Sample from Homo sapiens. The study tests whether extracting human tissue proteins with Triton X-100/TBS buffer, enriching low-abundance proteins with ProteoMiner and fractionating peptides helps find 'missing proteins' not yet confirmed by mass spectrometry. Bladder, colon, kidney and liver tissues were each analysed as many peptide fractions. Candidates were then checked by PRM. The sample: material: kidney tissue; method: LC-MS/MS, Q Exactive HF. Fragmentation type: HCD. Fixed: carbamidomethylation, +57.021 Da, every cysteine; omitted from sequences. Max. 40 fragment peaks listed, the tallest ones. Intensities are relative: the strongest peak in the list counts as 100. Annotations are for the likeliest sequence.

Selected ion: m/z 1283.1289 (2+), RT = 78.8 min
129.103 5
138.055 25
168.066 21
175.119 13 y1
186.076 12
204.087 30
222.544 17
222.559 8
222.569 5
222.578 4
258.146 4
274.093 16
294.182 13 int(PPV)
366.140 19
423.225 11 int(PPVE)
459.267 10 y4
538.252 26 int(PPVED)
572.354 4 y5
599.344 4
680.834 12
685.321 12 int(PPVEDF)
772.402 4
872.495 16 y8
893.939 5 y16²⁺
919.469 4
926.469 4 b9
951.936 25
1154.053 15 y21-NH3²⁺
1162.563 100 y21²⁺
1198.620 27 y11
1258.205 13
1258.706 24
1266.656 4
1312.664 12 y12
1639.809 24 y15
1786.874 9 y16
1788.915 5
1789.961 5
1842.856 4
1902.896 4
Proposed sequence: GAIPPVEDFPTENPNDNSVLGNLR
Estimated confidence: high, 90%
Other possibilities: none
Calculated monoisotopic mass: 2564.2507 Da; Explained intensity: 52%; Cleavages seen: 9 of 23; Protein: Low-density lipoprotein receptor-related protein 10 (LRP10, Q7Z4F1); Protein's organism: Homo sapiens; Stretches of unproven order: G1-I3, P4-D8, P10-E12, P14-D16, N17-V19, G21-L23